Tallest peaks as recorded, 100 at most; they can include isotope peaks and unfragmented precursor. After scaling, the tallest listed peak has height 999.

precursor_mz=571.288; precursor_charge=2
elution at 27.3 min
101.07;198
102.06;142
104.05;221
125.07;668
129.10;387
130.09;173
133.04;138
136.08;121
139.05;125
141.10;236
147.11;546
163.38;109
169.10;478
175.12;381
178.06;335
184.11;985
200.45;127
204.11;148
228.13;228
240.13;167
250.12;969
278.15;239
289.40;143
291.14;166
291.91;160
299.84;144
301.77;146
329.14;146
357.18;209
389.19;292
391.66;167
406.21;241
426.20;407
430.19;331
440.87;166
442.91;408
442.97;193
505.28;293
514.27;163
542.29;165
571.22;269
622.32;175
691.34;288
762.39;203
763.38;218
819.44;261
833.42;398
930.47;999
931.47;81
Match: NPPAAGEVQMK
Confidence in the match: 99%
Lower-ranked matches: nothing close
PTMs: none
Elemental formula: C48H80N14O16S
Theoretical neutral mass: 1140.5597 Da
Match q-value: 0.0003
Measured neutral mass: 1140.561 Da
Residues the ladder does not order: G6-E7
Marked peaks:
  147.11 y1
  278.15 y2
  406.21 y3
  505.28 y4
  691.34 y6
  762.39 y7
  833.42 y8
  930.47 y9
  514.27 y10++
  129.10 y1-H2O
  130.09 y1-NH3
  389.19 y3-NH3
  291.14 b3-H2O
  184.11 a2
  240.13 internal-PAA
  329.14 internal-AAGE
  357.18 internal-EVQ
  426.20 internal-PAAGE
  101.07 Imm-Q
  102.06 Imm-E
  104.05 Imm-M
  931.47 y9 iso1

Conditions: Recorded for this sample: material: cell pellet. Protein digestion was performed with trypsin. Run on Q Exactive.